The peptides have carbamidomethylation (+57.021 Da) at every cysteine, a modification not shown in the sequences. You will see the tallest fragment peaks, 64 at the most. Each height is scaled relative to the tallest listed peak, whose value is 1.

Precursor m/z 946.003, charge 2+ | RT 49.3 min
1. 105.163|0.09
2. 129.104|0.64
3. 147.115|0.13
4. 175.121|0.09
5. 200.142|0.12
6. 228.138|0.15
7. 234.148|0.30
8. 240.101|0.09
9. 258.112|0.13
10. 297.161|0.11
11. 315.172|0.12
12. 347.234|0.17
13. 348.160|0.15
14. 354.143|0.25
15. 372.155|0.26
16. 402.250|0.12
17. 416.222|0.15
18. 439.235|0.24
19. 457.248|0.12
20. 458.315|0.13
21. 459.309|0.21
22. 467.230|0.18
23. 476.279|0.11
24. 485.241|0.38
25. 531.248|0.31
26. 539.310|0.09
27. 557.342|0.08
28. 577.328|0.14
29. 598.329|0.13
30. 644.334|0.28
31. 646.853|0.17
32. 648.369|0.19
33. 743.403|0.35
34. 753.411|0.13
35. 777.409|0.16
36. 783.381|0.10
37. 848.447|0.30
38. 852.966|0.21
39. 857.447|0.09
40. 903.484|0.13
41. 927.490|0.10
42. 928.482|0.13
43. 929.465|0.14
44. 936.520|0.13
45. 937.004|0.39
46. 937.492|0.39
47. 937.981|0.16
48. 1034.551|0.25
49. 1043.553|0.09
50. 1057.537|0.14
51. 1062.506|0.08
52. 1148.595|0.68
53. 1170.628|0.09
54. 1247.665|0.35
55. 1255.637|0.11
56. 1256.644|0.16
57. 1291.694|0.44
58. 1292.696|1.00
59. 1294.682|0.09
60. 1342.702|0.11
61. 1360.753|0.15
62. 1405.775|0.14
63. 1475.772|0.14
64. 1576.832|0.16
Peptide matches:
1. AN[Deamidated]KTDLVNSVAEATELSK, probability 98%
Mods: deamidation on N2
Molecular formula: C79H135N21O32
Theoretical neutral mass: 1889.9582 Da
Explained intensity: 46%
Source protein: HU family DNA-binding protein (hbs, A0A1D2JWY2)
Location: 2-19
Species: Brochothrix thermosphacta
Neutral mass: 1889.991 Da
Labelled peaks: 129.104 -> y1-H2O; 147.115 -> y1; 234.148 -> y2; 297.161 -> b3-H2O; 315.172 -> b3; 347.234 -> y3; 416.222 -> b4; 476.279 -> y4; 531.248 -> b5; 577.328 -> y5; 644.334 -> b6; 648.369 -> y6; 743.403 -> b7; 777.409 -> y7; 848.447 -> y8; 852.966 -> y16 2+; 857.447 -> b8; 937.492 -> p-NH3 2+; 1034.551 -> y10; 1043.553 -> b10; 1148.595 -> y11; 1247.665 -> y12; 1360.753 -> y13; 1475.772 -> y14; 1576.832 -> y15

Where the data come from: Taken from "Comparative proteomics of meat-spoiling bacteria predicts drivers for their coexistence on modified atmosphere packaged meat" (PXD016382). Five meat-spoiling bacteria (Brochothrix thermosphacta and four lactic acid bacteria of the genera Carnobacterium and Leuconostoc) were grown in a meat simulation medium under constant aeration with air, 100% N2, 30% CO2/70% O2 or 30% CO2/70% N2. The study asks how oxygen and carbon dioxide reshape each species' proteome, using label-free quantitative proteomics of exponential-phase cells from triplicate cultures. Conditions of this sample: material: bacterial cells; medium: meat simulation medium; time: exponential growth phase. The digesting enzyme was trypsin. Fragmentation by HCD; spectra measured on Q Exactive HF-X.